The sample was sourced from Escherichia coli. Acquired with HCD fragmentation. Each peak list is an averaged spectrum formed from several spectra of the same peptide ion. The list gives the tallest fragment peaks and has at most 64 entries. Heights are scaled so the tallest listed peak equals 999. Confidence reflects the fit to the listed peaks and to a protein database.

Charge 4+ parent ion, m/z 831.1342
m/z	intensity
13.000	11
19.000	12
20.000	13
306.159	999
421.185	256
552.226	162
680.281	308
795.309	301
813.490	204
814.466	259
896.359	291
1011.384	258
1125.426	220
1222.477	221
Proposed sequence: ITDFQDYQAIIGHQAVALDPNDTDQMDMR - 0.90
Matched intensity: 86%
Fragment matches:
y2	306.16
y3	421.19
y4	552.23
y5	680.28
y6	795.31
y7	896.36
y8	1011.38
y9	1125.43
y10	1222.48